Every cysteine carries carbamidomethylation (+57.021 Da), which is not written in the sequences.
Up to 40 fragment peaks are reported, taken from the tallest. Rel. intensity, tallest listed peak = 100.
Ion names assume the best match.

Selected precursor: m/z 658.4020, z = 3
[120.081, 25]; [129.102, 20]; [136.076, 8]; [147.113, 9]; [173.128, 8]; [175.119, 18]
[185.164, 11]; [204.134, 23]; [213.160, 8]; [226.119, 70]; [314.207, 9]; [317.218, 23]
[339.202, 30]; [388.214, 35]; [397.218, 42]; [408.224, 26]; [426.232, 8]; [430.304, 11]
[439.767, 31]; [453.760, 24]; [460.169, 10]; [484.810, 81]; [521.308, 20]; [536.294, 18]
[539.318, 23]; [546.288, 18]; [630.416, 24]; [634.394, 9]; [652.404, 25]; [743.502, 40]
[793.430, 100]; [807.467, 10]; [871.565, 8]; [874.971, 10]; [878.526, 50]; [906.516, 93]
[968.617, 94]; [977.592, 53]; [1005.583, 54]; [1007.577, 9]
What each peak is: 147.11 -> y1, 204.13 -> y2, 317.22 -> y3, 430.30 -> y4, 630.42 -> y6, 743.50 -> y7, 871.57 -> y8, 968.62 -> y9, 484.81 -> y9++, 536.29 -> b4, 793.43 -> b7, 397.22 -> b7++, 906.52 -> b8, 453.76 -> b8++, 1005.58 -> b9, 129.10 -> y1-H2O, 388.21 -> b7-H2O++, 878.53 -> a8, 977.59 -> a9, 652.40 -> precursor-H2O+++, 185.16 -> int. LV-CO, 213.16 -> int. LV, 226.12 -> int. PQ, 314.21 -> int. LLS, 339.20 -> int. PQI, 426.23 -> int. PQIS, 539.32 -> int. PQISI
Likeliest peptide: RHELLSGLVPQISIILGK, probability 0.99
Modified residues: none | Error: +0.4 ppm | Backbone bonds with an ion: 11 of 17 | From protein: Biotin-dependent long chain acyl-coenzyme A carboxylase beta4 subunit (accD4, O53578) | Protein's organism: Mycobacterium tuberculosis | Neutral mass: 1972.184 Da | Order not fixed by the main ion series: R1-L4, L5-G7, S13-I14

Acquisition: Sample species: Mycobacterium tuberculosis TBR27. Membrane fractions pelleted, SDS-PAGE short run, in-gel trypsin digestion; nanoLC on C18 column, 150 min gradient, Q Exactive DDA, HCD. Experimental condition: material: inner membrane domain fraction; medium: Middlebrook 7H9 with OADC. Digestion was done with trypsin. Tandem mass spectra were obtained on Q Exactive.